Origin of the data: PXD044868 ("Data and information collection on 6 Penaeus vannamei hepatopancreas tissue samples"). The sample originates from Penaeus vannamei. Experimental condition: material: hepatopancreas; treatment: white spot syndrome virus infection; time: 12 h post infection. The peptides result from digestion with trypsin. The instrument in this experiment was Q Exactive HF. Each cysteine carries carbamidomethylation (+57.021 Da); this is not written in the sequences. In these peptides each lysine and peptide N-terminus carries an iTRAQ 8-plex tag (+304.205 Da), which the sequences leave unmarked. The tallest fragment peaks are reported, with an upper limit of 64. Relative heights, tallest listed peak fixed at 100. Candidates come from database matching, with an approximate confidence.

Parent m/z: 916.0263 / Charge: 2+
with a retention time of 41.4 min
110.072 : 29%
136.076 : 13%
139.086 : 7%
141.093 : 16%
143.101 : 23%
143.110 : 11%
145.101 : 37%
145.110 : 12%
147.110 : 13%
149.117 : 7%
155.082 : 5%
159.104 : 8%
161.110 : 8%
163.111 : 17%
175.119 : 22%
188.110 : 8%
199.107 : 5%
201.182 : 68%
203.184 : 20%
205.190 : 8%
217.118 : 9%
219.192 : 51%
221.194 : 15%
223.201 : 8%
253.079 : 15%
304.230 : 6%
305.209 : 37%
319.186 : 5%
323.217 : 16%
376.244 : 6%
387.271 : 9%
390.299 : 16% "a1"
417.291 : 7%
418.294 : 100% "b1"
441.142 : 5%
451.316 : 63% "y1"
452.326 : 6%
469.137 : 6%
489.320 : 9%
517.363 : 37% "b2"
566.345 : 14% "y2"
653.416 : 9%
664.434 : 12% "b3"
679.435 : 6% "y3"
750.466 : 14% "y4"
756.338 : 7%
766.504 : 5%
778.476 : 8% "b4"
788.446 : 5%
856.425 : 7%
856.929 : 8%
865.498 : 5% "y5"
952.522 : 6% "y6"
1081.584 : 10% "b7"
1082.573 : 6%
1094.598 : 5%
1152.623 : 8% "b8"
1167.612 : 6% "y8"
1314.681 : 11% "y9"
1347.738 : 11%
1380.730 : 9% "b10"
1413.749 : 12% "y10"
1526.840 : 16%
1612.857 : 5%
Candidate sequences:
- IVFNTSDAIDK (confidence 99%)
Modifications: only the fixed ones
Theoretical neutral mass: 1830.0348 Da
Precursor error: +1.8 ppm
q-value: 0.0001
Neutral mass: 1830.038 Da
Specificity: one end was not made by the enzyme
Order not fixed by the main ion series: none